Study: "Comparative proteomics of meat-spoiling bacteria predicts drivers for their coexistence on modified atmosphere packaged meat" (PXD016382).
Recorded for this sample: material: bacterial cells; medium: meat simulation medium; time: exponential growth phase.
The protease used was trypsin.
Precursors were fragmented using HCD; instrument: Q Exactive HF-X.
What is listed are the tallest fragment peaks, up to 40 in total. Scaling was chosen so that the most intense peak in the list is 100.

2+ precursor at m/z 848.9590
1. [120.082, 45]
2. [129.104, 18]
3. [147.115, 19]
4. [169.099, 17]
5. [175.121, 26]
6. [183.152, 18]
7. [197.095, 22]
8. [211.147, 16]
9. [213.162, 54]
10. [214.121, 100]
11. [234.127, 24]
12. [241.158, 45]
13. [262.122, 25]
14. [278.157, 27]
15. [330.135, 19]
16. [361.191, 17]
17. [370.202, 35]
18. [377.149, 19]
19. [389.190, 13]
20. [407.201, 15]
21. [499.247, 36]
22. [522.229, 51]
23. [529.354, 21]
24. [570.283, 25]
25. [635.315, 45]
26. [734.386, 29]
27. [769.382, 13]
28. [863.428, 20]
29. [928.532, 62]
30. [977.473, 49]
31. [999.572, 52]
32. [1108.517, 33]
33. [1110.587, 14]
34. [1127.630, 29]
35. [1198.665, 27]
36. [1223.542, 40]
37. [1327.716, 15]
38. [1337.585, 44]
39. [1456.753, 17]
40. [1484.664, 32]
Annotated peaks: y1 +R 175.121, y5 529.354, y9 928.532, y10 +A 999.572, y11 +Q 1127.630, y12 +A 1198.665, y13 +E 1327.716, y14 +E 1456.753, b2 +[+26.0157]-TL 241.158, b3 +E 370.202, b4 +E 499.247, b5 +A 570.283, b7 +QA 769.382, a2 213.162, internal-EEA 330.135
Interpretation: [+26.0157]-TLEEAQAGDNIGALLR 80%
Measured neutral mass: 1695.903 Da